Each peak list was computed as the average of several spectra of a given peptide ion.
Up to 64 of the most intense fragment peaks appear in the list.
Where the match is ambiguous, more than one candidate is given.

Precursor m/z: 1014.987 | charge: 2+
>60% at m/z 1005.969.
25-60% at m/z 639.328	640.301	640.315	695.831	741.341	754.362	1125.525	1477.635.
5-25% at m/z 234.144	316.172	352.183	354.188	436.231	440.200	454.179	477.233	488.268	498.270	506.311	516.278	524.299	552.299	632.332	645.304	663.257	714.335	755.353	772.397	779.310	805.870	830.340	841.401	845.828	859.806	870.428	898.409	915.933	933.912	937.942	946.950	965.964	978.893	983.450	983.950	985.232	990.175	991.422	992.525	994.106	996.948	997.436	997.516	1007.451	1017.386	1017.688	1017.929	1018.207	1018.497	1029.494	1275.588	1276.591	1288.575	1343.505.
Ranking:
  HTITVSDSGNLYTYGWSK, near certain
PTMs: none
Elemental formula: C91H133N23O30
Calculated monoisotopic mass: 2027.9589 Da
Share of listed intensity explained: 44%
Bonds covered: 11 of 17
Order not fixed by the main ion series: H1-I3, T4-V5, N10-L11, G15-W16, S17-K18
Assignments:
  234.144 y2
  352.183 b3
  477.233 y4
  552.299 b5
  639.328 b6
  640.315 y5
  695.831 y12²⁺
  741.341 y6
  754.362 b7
  755.353 b7+i
  830.340 y15-H2O²⁺
  841.401 b8
  870.428 a9
  898.409 b9
  937.942 y17-NH3²⁺
  1005.969 prec-H2O²⁺
  1125.525 b11
  1275.588 y11
  1276.591 y11+i
  1288.575 b12
  1477.635 y13

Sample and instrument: The sample was sourced from Zea mays. Precursors were fragmented using CID.